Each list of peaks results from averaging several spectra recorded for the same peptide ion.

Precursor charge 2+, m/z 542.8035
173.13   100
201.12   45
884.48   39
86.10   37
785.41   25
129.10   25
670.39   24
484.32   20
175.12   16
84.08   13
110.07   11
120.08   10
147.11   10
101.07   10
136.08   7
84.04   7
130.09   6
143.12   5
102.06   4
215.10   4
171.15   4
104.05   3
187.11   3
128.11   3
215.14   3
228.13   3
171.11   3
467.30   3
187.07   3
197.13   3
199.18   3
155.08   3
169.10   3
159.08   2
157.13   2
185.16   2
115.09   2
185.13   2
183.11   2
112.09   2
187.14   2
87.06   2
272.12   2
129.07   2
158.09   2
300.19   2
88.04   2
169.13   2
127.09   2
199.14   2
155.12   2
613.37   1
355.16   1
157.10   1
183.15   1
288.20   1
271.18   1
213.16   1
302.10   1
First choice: TVVDGEPVLR, 99%
PTMs: none
Molecular formula: C47H81N13O16
Monoisotopic mass: 1083.5924 Da
Bonds covered: 7 of 9
Source protein: Glutathione import ATP-binding protein GsiA (gsiA, P75796)
Residues: 306-315
Assignments:
ion	m/z
immonium E-H2O	84.04
immonium L/I	86.10
immonium D	88.04
immonium E	102.06
immonium R-NH3	112.09
y1-NH3	158.09
int. GE-CO	159.08
int. PV-CO	169.13
int. VV-CO	171.15
a2	173.13
y1	175.12
b2-H2O	183.11
int. VL-CO	185.16
int. GE	187.07
int. VD-CO	187.11
int. PV	197.13
int. VV	199.14
b2	201.12
int. VL	213.16
int. VD	215.10
y2-NH3	271.18
int. VDG	272.12
y2	288.20
b3	300.19
int. DGE	302.10
y4-NH3	467.30
y4	484.32
y5	613.37
y6	670.39
y7	785.41
y8	884.48

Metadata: The sample is from Escherichia coli. Peptides were fragmented with HCD.